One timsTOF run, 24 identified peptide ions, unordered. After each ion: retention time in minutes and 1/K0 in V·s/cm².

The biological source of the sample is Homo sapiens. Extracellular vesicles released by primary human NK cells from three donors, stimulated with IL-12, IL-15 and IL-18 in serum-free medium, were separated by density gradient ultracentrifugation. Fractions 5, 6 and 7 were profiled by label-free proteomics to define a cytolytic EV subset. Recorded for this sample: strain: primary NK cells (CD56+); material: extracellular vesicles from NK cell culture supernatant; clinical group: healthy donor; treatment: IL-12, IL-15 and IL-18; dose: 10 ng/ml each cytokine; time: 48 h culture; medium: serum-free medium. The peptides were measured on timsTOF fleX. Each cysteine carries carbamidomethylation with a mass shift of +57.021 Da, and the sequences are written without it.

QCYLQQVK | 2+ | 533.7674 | 12.6 min | 0.884
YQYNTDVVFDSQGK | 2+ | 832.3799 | 25.1 min | 1.057
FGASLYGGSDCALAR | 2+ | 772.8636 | 26.1 min | 1.045
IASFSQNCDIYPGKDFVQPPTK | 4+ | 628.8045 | 30.3 min | 0.901
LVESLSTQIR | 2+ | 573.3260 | 21.2 min | 0.871
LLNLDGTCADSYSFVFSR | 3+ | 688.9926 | 46.9 min | 0.960
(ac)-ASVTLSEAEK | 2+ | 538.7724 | 22.2 min | 0.864
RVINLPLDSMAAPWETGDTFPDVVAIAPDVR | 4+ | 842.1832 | 57.4 min | 1.124
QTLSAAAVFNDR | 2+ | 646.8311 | 25.4 min | 0.945
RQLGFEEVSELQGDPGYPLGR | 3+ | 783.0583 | 34.7 min | 0.920
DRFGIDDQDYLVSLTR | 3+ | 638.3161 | 39.6 min | 0.888
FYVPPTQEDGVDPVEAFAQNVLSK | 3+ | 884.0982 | 56.1 min | 0.992
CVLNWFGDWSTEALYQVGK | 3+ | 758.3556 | 57.8 min | 1.011
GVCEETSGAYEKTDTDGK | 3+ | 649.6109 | 9.9 min | 0.902
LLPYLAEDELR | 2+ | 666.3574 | 35.6 min | 0.992
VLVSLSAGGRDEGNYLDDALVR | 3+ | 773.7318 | 36.7 min | 0.926
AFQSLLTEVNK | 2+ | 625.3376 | 29.5 min | 0.914
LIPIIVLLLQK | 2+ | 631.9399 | 62.2 min | 0.981
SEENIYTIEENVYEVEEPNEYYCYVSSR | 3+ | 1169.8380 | 48.6 min | 1.162
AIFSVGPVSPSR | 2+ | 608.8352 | 27.8 min | 0.891
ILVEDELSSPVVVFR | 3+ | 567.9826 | 46.3 min | 0.890
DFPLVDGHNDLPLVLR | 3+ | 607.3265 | 48.6 min | 0.889
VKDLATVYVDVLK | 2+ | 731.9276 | 32.6 min | 1.044
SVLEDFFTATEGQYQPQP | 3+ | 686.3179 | 54.6 min | 0.927